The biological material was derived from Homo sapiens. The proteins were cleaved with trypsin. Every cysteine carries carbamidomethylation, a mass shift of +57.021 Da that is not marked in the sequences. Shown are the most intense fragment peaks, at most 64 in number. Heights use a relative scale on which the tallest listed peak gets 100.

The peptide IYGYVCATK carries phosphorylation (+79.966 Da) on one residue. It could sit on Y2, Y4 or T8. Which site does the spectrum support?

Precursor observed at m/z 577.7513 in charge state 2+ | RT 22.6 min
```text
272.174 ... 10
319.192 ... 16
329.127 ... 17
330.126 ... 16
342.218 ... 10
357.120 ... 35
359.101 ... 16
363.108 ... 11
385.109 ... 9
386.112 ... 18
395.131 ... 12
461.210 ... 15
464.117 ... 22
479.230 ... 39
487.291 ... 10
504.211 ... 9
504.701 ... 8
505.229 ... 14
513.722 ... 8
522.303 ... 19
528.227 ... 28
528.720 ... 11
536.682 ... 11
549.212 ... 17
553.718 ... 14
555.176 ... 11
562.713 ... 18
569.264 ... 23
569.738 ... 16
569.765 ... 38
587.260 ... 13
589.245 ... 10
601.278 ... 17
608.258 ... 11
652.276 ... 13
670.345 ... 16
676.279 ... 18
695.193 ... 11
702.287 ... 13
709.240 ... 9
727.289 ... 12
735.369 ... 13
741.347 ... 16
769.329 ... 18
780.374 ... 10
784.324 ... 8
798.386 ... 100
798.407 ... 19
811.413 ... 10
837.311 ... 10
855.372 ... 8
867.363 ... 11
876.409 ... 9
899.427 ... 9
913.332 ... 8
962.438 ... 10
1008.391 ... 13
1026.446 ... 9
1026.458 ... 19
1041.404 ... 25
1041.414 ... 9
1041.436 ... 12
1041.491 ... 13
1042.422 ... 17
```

The ion evidence from b2+ at 357.120, y6+ at 741.347 and y7+ at 798.386 matches a modified Y2 and not a modification on Y4. Fits Y2, not T8: b2+ at 357.120, b5+ at 676.279 and y7+ at 798.386. The site of modification is Y2; the peptide is IY[Phospho]GYVCATK.

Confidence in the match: very high
Interpreted peaks: 319.192 y3+; 329.127 a2+; 357.120 b2+; 461.210 y4-H2O+; 479.230 y4+; 676.279 b5+; 741.347 y6+; 780.374 y7-H2O+; 798.386 y7+; 1008.391 b8+; 1041.414 y8+